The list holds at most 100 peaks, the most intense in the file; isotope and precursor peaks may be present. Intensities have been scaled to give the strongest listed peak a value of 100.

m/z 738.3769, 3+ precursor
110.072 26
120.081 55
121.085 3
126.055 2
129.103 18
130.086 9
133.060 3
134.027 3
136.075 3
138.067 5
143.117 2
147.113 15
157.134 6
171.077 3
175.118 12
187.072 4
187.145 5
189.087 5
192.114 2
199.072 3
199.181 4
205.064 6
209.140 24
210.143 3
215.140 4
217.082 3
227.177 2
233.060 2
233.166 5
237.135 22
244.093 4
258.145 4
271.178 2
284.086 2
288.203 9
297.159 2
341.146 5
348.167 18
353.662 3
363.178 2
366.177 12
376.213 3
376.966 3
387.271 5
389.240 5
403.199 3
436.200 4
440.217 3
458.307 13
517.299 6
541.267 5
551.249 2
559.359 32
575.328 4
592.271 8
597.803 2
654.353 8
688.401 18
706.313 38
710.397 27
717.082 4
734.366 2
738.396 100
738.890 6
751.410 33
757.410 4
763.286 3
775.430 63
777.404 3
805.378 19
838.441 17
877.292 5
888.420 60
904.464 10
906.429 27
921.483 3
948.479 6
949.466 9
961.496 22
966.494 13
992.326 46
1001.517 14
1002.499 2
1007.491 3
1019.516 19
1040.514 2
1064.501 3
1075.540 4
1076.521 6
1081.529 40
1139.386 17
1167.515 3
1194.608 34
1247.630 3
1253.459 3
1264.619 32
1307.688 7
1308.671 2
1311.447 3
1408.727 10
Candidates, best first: {"HVEPENVTLLDQSPHQLEK": 0.99}
Modifications: none
Chemical formula: C96H153N27O33
Calculated monoisotopic mass: 2212.1124 Da
Precursor mass error: -1.6 ppm
Explained intensity: 49%
Bonds covered: 15 of 18
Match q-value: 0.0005
Observed mass: 2212.109 Da
Order not fixed by the main ion series: H1-V2, P4-E5, L17-E18
Peaks accounted for:
m/z 110.072: Imm-H
m/z 129.103: y1-H2O
m/z 130.086: y1-NH3
m/z 147.113: y1
m/z 187.145: TL-CO internal
m/z 199.181: LL-CO internal
m/z 209.140: a2
m/z 210.143: a2 M+1
m/z 215.140: TL internal
m/z 227.177: LL internal
m/z 237.135: b2
m/z 244.093: EN internal
m/z 258.145: y2-H2O
m/z 341.146: PEN internal
m/z 348.167: b3-H2O
m/z 353.662: b6++
m/z 363.178: PHQ internal
m/z 366.177: b3
m/z 376.213: y6++
m/z 389.240: y3
m/z 403.199: b7++
m/z 440.217: PENV internal
m/z 517.299: y4
m/z 541.267: y9++
m/z 592.271: b5
m/z 597.803: y10++
m/z 654.353: y5
m/z 706.313: b6
m/z 751.410: y6
m/z 805.378: b7
m/z 838.441: y7
m/z 888.420: b8-H2O
m/z 906.429: b8
m/z 948.479: y8-H2O
m/z 949.466: y8-NH3
m/z 966.494: y8
m/z 1001.517: b9-H2O
m/z 1002.499: b9-NH3
m/z 1019.516: b9
m/z 1064.501: y9-NH3
m/z 1081.529: y9
m/z 1194.608: y10
m/z 1247.630: b11
m/z 1307.688: y11
m/z 1408.727: y12

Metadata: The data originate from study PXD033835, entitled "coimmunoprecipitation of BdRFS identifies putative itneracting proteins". Organism: Brachypodium distachyon. Experimental condition: material: leaf; health: healthy; extract: co-immunoprecipitation eluate, in-gel trypsin digest. The protease here was trypsin. MS instrument: Q Exactive HF. Processing: isotope clusters collapsed and converted to charge 1; other peaks left as measured.